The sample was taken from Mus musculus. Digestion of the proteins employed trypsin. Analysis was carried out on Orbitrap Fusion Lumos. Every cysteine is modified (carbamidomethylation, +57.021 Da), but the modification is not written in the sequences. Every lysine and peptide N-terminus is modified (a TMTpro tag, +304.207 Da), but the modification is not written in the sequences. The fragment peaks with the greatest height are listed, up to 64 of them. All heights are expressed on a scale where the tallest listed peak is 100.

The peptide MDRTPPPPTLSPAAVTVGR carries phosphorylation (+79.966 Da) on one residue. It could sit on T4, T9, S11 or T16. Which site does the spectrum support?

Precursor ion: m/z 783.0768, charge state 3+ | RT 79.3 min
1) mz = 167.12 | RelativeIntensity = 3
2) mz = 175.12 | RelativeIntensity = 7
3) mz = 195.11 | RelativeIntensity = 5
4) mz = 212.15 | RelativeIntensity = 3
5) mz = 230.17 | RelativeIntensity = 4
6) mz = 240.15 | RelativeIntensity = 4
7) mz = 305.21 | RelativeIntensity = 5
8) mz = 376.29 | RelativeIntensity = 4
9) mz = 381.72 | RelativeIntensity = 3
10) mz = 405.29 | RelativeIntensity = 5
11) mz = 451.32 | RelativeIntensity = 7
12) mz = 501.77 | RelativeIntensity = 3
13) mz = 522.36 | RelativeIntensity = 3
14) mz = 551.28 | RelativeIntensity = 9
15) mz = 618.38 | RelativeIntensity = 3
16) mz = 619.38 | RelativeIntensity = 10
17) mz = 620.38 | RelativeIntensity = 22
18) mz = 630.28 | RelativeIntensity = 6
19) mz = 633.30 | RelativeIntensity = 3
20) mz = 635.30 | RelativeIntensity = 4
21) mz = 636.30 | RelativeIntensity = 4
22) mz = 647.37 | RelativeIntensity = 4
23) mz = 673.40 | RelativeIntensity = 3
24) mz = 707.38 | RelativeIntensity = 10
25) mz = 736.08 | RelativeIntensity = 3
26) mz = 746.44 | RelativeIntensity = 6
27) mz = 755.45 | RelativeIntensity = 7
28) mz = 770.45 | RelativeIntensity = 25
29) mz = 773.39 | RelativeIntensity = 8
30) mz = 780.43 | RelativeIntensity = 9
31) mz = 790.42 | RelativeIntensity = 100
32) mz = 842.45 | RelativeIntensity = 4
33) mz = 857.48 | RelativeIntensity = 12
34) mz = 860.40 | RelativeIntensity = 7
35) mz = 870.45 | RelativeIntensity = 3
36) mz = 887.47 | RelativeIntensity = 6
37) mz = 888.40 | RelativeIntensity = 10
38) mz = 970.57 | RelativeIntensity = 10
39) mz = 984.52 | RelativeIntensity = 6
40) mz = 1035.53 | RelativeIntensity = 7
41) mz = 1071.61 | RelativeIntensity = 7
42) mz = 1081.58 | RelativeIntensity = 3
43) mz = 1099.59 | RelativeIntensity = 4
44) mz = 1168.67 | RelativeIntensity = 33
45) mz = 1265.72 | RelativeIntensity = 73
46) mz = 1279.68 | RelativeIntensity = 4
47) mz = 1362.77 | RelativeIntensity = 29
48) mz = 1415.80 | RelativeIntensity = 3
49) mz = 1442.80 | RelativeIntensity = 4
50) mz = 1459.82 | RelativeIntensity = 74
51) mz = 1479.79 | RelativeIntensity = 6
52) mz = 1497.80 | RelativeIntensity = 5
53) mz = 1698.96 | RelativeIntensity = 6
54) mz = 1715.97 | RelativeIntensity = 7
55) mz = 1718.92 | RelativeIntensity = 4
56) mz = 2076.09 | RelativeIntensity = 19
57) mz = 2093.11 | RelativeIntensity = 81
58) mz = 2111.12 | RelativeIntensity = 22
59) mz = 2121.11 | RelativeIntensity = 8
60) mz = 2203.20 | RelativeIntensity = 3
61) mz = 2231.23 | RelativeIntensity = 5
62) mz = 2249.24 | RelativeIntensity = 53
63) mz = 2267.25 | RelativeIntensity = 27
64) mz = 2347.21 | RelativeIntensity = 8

Ion(s) y12 at 1168.67, y13 at 1265.72 and y15 at 1459.82: match for T4, no match for T9. A fit to y12 at 1168.67, y13 at 1265.72 and y15 at 1459.82 is obtained with T4 and not with S11. Placement on T4 fits y12 at 1168.67, y13 at 1265.72 and y15 at 1459.82; placement on T16 does not. The modification lies on T4, hence MDRT(+79.97)PPPPTLSPAAVTVGR.

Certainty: firm, 99%
Peak labels:
ion	m/z
b4-H3PO4	790.42
y15	1459.82
y13	1265.72
y12	1168.67
y14	1362.77
y8	770.45
y9	857.48
b4	888.40
y10	970.57
b3	707.38
b2	551.28
precursor	2347.21
y11	1071.61
y1	175.12
a4	860.40
b11-H3PO4	1479.79
y17-H3PO4	1698.96
b5-H3PO4	887.47
b6-H3PO4	984.52
intact tag	305.21
int. PP	195.11
y15-NH3	1442.80
b9-H3PO4	1279.68
b14-H3PO4	1718.92
y7	673.40
b7-H3PO4	1081.58
int. PP-CO	167.12